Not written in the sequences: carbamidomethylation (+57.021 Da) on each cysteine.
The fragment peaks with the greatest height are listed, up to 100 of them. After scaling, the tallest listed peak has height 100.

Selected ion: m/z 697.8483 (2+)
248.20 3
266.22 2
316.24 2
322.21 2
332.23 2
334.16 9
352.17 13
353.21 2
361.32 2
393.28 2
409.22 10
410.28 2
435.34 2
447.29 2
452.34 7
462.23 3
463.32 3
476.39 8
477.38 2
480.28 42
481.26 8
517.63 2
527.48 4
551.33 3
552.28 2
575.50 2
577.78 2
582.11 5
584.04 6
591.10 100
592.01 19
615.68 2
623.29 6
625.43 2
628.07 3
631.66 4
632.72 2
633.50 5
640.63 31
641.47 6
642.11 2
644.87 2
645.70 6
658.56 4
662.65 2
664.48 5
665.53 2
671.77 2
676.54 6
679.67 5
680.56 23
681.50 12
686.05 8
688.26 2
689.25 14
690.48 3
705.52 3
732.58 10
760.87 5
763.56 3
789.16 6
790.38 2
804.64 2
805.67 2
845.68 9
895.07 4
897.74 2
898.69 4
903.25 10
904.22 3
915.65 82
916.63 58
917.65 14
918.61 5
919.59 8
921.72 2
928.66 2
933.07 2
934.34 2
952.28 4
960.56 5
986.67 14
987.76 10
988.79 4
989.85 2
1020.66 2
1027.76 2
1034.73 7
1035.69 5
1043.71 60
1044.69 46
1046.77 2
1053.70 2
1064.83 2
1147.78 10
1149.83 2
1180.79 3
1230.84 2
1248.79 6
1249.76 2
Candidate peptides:
- DVHGAPLNDDITK	firm, 99%
Theoretical neutral mass: 1393.6838 Da; Explained intensity: 67%; Backbone bonds with an ion: 10 of 12; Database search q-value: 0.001; Protein match: Transketolase (tkt, A0AAE2EHI4); Protein positions: 258-270; Precursor neutral mass: 1393.682 Da; Order not fixed by the main ion series: P6-L7, N8-D9
Peaks accounted for: 248.20: y2, 334.16: b3-H2O, 352.17: b3, 353.21: b3 iso1, 361.32: y3, 409.22: b4, 410.28: b4 iso1, 452.34: a5, 462.23: b5-H2O, 476.39: y4, 477.38: y4 iso1, 480.28: b5, 481.26: b5 iso1, 591.10: y11++, 640.63: y12++, 689.25: prec-H2O++, 705.52: y6, 897.74: y8-H2O, 915.65: y8, 916.63: y8 iso1, 919.59: b9, 986.67: y9, 987.76: y9 iso1, 1034.73: b10, 1035.69: b10 iso1, 1043.71: y10, 1044.69: y10 iso1, 1147.78: b11, 1180.79: y11, 1230.84: b12-H2O, 1248.79: b12, 1249.76: b12 iso1

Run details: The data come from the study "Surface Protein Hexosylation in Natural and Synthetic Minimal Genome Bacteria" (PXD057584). Species listed for the study: Mycoplasmoides genitalium G37 and Mycoplasma mycoides subsp. capri str. GM12. The study tests whether the surface protein hexosylation system, which uses hexoses cleaved from exogenous oligosaccharides, is conserved in minimal-genome mycoplasmas, including the synthetic minimal bacterium JCVI-Syn3A. Membrane-enriched proteins were digested and analysed by LC-MS/MS to find hexosylated peptides and sites. Stationary-phase cells grown in SP4 with maltose, PBS-washed, osmotically lysed, membranes pelleted at 36,000 x g; Rapigest, reduction/alkylation, trypsin/Lys-C digest, C18 cleanup; nanoLC C18 on Orbitrap Velos Pro, top-18 CID DDA. Sample details: strain: JCVI-Syn3A; material: membrane-enriched cell fraction; genotype: synthetic minimal genome; medium: SP4 medium with 3 mg/mL maltose; time: stationary phase; extract: trypsin/Lys-C digest, C18 cleanup. The proteins had been digested by trypsin. The experiment used LTQ Orbitrap Velos Pro as its mass spectrometer. Fragment masses are of low resolution, good to about 0.5 m/z.